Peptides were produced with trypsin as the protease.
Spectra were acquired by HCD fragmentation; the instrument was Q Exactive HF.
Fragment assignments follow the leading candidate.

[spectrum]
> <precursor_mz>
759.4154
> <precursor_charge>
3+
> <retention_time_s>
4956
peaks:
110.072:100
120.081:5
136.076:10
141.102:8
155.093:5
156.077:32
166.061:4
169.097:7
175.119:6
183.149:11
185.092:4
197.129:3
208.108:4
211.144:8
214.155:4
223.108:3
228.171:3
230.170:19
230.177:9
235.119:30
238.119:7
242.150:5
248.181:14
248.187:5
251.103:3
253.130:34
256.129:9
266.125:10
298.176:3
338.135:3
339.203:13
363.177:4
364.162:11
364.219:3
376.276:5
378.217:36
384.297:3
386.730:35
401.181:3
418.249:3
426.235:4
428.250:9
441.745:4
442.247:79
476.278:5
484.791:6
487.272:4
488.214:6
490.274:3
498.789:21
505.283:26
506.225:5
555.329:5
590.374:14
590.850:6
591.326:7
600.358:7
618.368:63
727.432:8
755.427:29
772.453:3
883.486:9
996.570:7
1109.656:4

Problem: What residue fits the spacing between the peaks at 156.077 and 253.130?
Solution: Gap: 97.053 | Match: proline (P) | Residue mass: 97.053

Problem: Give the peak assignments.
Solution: 110.072 -> H immonium, 136.076 -> Y immonium, 141.102 -> int AP-CO, 156.077 -> y1+, 169.097 -> int AP, 183.149 -> int PI-CO, 185.092 -> int SP, 211.144 -> int PI, 214.155 -> int QL-CO, 223.108 -> int SY-CO, 230.170 -> intact tag, 235.119 -> y2-H2O+, 238.119 -> int PAS-H2O, 242.150 -> int QL, 251.103 -> int SY, 253.130 -> y2+, 256.129 -> int PAS, 266.125 -> int HQ, 298.176 -> int SPI, 338.135 -> int SYS, 339.203 -> int PIQ, 363.177 -> y3-H2O+, 364.162 -> y3-NH3+, 378.217 -> b5++, 418.249 -> b2+, 426.235 -> int SPIQ, 442.247 -> b6++, 487.272 -> b3-H2O+, 490.274 -> b7-NH3++, 498.789 -> b7++, 505.283 -> b3+, 506.225 -> int PASYS, 555.329 -> b8++, 590.374 -> a4+, 590.850 -> b9++, 591.326 -> y5+, 600.358 -> b4-H2O+, 618.368 -> b4+, 727.432 -> a5+, 755.427 -> b5+, 883.486 -> b6+, 996.570 -> b7+, 1109.656 -> b8+

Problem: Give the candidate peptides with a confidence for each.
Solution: [+229.1629]-TSSIHQLIAPASYSPIQPH
Estimated confidence: secure, 99%

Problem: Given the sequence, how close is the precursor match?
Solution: The deviation from the calculated m/z of 759.4127 is +3.5 ppm.